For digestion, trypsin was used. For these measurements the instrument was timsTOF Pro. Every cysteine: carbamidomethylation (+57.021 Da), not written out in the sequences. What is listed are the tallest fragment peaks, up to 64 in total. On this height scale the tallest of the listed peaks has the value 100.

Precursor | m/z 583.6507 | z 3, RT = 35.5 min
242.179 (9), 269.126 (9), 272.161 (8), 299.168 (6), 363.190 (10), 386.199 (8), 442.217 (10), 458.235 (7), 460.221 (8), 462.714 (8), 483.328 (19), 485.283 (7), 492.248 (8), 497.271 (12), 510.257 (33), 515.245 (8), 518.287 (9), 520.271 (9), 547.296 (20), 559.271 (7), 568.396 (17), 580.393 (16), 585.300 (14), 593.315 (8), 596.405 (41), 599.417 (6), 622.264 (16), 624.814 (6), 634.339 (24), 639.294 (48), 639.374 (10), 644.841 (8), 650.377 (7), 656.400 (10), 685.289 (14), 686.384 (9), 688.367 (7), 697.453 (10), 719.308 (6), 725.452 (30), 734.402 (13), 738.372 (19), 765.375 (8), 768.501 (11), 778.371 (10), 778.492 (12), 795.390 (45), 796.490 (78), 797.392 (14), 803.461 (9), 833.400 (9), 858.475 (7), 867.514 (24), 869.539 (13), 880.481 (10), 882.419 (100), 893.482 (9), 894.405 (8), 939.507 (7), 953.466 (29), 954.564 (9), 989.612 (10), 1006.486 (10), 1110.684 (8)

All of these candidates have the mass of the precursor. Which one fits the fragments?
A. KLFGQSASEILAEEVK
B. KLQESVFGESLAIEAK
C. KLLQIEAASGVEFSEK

Candidate C, KLLQIEAASGVEFSEK.

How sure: very high
Explained peaks: y3 at 363.190 | b4 at 483.328 | y4-H2O at 492.248 | y4 at 510.257 | b5 at 596.405 | y5-NH3 at 622.264 | y12-H2O++ at 624.814 | y5 at 639.294 | b6 at 725.452 | y6 at 738.372 | a7 at 768.501 | y7-NH3 at 778.371 | b7-H2O at 778.492 | y7 at 795.390 | b7 at 796.490 | b8 at 867.514 | y8 at 882.419 | y9 at 953.466 | b9 at 954.564 | y10-H2O at 1006.486